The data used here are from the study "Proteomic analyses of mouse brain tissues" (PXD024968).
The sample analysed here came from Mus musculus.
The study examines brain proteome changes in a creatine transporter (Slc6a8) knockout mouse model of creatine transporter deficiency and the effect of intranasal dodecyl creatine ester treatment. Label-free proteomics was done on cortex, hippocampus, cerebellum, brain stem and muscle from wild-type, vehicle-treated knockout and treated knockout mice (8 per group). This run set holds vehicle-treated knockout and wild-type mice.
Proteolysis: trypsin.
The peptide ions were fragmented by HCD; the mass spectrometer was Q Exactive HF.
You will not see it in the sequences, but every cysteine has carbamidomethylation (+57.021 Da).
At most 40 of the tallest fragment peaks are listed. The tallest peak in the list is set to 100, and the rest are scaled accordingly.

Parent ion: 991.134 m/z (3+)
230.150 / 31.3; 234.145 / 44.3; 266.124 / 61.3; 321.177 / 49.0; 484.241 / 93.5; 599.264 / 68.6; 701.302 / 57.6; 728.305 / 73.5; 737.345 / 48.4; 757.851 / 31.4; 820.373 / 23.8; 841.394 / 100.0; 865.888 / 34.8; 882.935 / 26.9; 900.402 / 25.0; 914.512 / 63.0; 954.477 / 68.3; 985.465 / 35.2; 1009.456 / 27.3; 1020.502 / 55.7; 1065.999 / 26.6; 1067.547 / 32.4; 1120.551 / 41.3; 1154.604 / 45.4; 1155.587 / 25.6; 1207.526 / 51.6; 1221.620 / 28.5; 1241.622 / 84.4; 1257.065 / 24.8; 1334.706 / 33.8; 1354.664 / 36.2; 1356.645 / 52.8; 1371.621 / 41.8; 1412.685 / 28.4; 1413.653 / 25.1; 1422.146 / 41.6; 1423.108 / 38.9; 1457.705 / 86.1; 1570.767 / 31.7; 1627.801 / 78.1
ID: KTASAYDYGYSHGLTDSSLLLEDYSSK 99%
PTMs: none
Molecular formula: C131H195N31O48
Calculated mass: 2970.3771 Da
Intensity explained: 77%
Cleavages seen: 20 of 26
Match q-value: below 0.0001
Protein match: Myomesin-1 (Myom1, Q62234)
Residues: 96-122
Protein's organism: Mus musculus
Measured neutral mass: 2970.380 Da
Order taken from the database: A3-A5, Y6-D7, G9-S11, S26-K27
Peak assignments:
y7 841.394
y4 484.241
y13 1457.705
y11 1241.622
y15 1627.801
y6 728.305
y5 599.264
y8 954.477
b13(2+) 701.302
y12 1356.645
b11 1207.526
y3 321.177
b7 737.345
y10 1154.604
y2 234.145
y25(2+) 1371.621
y26(2+) 1422.146
precursor-NH3(3+) 985.465
b16(2+) 865.888
y9 1067.547
y14 1570.767
b14(2+) 757.851
b2 230.150
b19(2+) 1009.456
y16(2+) 882.935
b20(2+) 1065.999
y26-NH3(2+) 1413.653
b8 900.402
y22(2+) 1257.065